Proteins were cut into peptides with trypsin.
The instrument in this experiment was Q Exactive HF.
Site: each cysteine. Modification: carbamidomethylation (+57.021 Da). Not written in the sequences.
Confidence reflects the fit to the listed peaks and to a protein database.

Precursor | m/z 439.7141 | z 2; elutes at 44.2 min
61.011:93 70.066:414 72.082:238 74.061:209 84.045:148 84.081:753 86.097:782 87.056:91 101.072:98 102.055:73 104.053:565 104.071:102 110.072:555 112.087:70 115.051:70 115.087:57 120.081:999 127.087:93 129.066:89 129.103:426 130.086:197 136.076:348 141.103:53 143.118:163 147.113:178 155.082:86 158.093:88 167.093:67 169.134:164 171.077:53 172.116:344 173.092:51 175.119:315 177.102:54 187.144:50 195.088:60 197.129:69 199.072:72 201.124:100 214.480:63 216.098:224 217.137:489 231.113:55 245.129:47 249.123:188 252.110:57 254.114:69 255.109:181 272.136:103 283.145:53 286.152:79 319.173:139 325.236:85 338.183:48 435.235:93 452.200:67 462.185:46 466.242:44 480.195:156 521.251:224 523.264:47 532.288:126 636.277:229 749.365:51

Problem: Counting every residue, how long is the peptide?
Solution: The peptide is 7 residues long.

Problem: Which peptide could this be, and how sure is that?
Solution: TNMPPYR [99%]

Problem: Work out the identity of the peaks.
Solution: 70.066 (imm P); 74.061 (a1); 87.056 (imm N); 104.053 (imm M); 112.087 (imm R-NH3); 136.076 (imm Y); 158.093 (y1-NH3); 175.119 (y1); 199.072 (b2-NH3); 216.098 (b2); 338.183 (y2); 435.235 (y3); 532.288 (y4)

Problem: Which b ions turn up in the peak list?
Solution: b2.